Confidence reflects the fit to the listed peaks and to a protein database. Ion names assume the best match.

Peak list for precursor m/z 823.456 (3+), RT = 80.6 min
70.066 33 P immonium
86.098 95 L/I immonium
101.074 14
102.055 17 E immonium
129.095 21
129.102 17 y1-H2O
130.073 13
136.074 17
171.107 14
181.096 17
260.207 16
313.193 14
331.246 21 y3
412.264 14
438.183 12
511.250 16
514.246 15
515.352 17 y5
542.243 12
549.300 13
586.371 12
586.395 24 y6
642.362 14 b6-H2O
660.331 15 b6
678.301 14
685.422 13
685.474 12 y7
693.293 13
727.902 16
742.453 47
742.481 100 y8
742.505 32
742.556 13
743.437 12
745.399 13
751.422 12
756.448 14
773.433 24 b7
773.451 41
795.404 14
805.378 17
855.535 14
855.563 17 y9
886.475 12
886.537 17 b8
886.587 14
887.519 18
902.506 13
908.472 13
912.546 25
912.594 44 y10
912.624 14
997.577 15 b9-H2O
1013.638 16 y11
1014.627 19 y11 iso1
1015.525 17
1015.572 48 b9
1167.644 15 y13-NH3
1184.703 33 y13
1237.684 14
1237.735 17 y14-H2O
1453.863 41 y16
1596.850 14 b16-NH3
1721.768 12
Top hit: IKDTTTIIEPTAGNTGIGVALAALK 0.99
Molecular formula: C109H190N28O36 | Theoretical neutral mass: 2467.3898 Da | Cleavages seen: 13 of 24 | Species: Limosilactobacillus reuteri | Residues the ladder does not order: I1-T6, P10-A12, G13-N14, L21-A22, A23-K25

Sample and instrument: Conditions of this sample: organism: Lactobacillus reuteri; strain: ATCC 23272; material: cell pellet; time: 60 h growth; medium: MRS broth, anaerobic. Peptides were produced with trypsin as the protease. Spectra were acquired on TripleTOF 5600.